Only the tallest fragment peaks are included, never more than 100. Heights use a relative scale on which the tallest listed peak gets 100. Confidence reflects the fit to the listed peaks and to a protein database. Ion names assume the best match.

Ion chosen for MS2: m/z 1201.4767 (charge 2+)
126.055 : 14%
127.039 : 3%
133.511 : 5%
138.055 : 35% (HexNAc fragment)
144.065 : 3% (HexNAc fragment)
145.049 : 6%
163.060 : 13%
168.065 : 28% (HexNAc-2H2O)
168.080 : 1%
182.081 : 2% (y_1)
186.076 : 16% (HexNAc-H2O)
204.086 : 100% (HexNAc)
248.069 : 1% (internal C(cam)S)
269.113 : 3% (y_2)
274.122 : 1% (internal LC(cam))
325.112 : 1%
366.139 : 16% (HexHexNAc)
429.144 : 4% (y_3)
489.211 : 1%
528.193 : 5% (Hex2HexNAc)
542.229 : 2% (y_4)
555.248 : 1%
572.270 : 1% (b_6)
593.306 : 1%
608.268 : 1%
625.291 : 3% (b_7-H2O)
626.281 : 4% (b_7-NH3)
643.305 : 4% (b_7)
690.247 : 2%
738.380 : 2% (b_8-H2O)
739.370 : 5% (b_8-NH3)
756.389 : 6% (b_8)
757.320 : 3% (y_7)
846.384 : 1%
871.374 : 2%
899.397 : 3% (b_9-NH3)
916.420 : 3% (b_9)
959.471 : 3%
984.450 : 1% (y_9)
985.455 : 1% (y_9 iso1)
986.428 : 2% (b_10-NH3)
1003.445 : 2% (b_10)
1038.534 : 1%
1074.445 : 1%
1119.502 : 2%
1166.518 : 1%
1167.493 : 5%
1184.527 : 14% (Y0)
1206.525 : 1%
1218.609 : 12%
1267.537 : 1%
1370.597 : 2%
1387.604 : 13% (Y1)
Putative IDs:
1. AEIN(HexNAc2Hex5)GSALC(cam)SY via the M+1 peak: 90%
Mods: an N-glycan of composition HexNAc2Hex5 on N4 and carbamidomethylation on C9
Molecular formula: C95H153N15O54S
Calculated monoisotopic mass: 2399.9408 Da
Intensity explained: 77%
Organism: Homo sapiens
Observed mass: 2400.939 Da (M+1 peak)
Residues whose order the peaks leave open: A1-E2, I3-N4, G5-S6

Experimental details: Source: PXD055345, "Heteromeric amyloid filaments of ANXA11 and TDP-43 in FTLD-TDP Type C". The specimen is from Homo sapiens. Proteins were proteolysed with chymotrypsin. Instrument: Q Exactive Plus, HCD.